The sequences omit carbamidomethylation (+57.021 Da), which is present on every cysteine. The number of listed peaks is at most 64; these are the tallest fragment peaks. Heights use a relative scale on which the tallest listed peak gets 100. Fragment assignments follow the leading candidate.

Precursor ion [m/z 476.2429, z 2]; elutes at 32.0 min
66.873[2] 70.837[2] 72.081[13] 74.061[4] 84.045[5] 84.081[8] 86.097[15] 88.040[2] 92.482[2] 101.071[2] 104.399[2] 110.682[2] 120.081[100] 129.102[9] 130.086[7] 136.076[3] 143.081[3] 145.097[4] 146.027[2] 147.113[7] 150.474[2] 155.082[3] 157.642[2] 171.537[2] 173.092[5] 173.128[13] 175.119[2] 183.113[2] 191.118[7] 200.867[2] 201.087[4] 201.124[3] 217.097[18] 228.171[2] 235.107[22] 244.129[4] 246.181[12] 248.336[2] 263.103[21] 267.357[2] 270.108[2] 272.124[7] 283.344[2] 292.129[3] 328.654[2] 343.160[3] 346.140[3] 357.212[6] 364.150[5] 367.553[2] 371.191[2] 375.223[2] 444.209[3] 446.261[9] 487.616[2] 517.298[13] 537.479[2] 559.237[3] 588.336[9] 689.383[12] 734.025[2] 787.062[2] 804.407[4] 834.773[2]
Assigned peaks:
  147.113 y_1+ +K
  246.181 y_2+ +V
  375.223 y_3+ +E
  446.261 y_4+ +A
  517.298 y_5+ +A
  588.336 y_6+ +A
  689.383 y_7+ +T
  804.407 y_8+ +D
  263.103 b_2+ +FD
  364.150 b_3+ +T
  129.102 y_1-H2O+
  130.086 y_1-NH3+
  228.171 y_2-H2O+
  357.212 y_3-H2O+
  346.140 b_3-H2O+
  235.107 a_2+
  143.081 int(AA)
  145.097 int(TA-CO)
  155.082 int(TA-H2O)
  173.092 int(TA)
  201.087 int(AE)
  244.129 int(TAA)
  272.124 int(AAE)
  343.160 int(AAAE)
  371.191 int(AAEV)
  72.081 imm V
  74.061 imm T
  84.045 imm E-H2O
  84.081 imm K-NH3
  88.040 imm D
  120.081 imm F
Suggested sequence: FDTAAAEVK [99%]
Calculated monoisotopic mass: 950.4709 Da; Error: +0.4 ppm; Intensity explained: 73%; Bonds covered: 8 of 8; Protein match: Acyl-CoA-binding protein (LOC127365382, A0A8P4KDN7); Protein positions: 65-73; Species: Dicentrarchus labrax

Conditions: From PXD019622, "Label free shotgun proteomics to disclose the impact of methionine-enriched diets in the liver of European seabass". Source organism: Dicentrarchus labrax. Digest: trypsin. The mass spectrometer was Q Exactive.